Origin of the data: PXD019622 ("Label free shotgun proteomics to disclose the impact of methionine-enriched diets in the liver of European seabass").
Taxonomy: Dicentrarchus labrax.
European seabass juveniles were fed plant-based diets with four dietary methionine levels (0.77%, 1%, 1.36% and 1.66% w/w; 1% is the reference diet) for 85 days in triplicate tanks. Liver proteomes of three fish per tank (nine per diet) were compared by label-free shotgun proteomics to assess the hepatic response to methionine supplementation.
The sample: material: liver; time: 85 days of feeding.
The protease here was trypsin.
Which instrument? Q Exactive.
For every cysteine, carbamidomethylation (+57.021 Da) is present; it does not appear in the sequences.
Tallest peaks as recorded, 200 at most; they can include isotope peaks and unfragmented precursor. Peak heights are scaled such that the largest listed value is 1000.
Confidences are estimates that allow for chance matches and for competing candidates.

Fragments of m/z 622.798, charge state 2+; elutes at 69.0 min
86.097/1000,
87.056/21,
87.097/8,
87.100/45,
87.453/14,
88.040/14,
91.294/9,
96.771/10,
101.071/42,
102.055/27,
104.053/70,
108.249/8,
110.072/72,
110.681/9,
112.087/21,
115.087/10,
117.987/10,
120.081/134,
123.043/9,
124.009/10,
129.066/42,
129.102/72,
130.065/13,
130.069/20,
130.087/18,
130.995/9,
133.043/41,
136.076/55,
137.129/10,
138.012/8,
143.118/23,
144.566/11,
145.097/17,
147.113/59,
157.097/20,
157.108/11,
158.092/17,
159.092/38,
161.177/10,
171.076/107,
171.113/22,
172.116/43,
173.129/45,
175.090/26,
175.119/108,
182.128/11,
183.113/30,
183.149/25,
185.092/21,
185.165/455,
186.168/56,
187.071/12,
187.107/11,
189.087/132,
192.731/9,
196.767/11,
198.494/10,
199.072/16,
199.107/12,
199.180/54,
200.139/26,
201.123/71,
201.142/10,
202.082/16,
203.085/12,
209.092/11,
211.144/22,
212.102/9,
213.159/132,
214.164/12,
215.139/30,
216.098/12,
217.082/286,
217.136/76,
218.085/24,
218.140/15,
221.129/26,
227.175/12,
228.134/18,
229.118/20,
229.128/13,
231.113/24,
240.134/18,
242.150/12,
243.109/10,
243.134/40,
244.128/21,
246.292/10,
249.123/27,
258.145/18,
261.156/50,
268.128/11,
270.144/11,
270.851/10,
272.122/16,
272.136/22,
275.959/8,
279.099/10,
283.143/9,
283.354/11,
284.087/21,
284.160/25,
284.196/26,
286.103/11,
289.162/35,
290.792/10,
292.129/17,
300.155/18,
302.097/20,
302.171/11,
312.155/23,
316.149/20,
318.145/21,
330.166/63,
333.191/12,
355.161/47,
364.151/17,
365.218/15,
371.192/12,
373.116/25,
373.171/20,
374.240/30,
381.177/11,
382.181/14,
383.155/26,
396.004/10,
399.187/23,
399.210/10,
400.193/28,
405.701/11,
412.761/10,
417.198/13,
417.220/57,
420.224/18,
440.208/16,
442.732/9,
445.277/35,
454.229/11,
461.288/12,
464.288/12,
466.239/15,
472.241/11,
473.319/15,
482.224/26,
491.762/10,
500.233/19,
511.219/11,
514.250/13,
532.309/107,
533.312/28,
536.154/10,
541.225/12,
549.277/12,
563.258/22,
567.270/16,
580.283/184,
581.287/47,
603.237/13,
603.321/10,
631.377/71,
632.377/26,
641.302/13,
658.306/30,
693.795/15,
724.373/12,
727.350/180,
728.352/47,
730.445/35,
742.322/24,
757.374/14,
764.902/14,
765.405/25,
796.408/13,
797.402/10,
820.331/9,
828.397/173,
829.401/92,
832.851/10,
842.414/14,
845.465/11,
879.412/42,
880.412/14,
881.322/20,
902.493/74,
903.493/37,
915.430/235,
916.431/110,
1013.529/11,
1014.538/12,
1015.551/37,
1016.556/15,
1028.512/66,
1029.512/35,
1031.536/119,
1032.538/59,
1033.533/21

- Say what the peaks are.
  175.119 [y1+], 289.162 [y2+], 417.220 [y3+], 580.283 [y4+], 727.350 [y5+], 828.397 [y6+], 915.430 [y7+], 1028.512 [y8+], 217.082 [b2+], 330.166 [b3+], 417.198 [b4+], 157.108 [y1-H2O+], 158.092 [y1-NH3+], 272.136 [y2-NH3+], 399.210 [y3-H2O+], 400.193 [y3-NH3+], 563.258 [y4-NH3+], 405.701 [y6-H2O++], 199.072 [b2-H2O+], 312.155 [b3-H2O+], 399.187 [b4-H2O+], 500.233 [b5-H2O+], 189.087 [a2+], 302.171 [a3+], 173.129 [internal LS-CO], 183.113 [internal LS-H2O], 201.123 [internal LS], 221.129 [internal TF-CO], 229.118 [internal DL], 231.113 [internal TF-H2O], 243.109 [internal QN], 249.123 [internal TF], 292.129 [internal YQ], 316.149 [internal DLS], 86.097 [L/I immonium], 87.056 [N immonium], 88.040 [D immonium], 101.071 [Q immonium], 112.087 [R-NH3 immonium], 120.081 [F immonium], 136.076 [Y immonium], 87.100 [L/I immonium isotope], 218.085 [b2+ isotope], 581.287 [y4+ isotope], 728.352 [y5+ isotope], 829.401 [y6+ isotope], 916.431 [y7+ isotope], 1029.512 [y8+ isotope]

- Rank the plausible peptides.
  TDLSTFYQNR
Assignment confidence: very strong, 99%

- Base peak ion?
  m/z 86.097 is L/I immonium: the immonium ion of leucine or isoleucine.

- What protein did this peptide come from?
  Mitochondrial import receptor subunit TOM70 (A0A8C4GQS6), residues 119 to 128 (shared; other genes: 2).

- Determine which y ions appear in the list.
  y1, y2, y3, y4, y5, y6, y7 and y8.

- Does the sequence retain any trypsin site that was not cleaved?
  No.